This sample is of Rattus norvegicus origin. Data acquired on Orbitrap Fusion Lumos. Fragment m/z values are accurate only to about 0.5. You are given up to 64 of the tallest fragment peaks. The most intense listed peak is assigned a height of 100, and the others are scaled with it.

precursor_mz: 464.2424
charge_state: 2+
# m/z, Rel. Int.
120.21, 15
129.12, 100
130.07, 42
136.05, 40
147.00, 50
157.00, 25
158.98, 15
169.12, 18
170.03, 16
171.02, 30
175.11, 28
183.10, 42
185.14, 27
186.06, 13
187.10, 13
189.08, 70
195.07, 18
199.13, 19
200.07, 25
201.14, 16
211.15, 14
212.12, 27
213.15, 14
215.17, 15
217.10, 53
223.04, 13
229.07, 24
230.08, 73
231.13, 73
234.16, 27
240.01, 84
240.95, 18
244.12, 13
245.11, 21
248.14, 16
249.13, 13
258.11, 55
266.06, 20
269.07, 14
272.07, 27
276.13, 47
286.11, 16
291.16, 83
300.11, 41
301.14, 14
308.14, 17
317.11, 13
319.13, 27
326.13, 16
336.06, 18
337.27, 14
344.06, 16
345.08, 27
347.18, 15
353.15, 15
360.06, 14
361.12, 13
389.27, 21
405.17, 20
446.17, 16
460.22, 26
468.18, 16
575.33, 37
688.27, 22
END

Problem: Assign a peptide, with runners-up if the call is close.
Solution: [-17.0265]-QQLDAIEK
Estimated confidence: 0.99
Also possible: nothing close

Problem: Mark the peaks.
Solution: 129.12 = y1-H2O+, 147.00 = y1+, 212.12 = a2+, 223.04 = b2-NH3+, 231.13 = y4++, 240.01 = b2+, 276.13 = y2+, 336.06 = b3-NH3+, 353.15 = b3+, 389.27 = y3+, 460.22 = y4+, 468.18 = b4+, 575.33 = y5+, 688.27 = y6+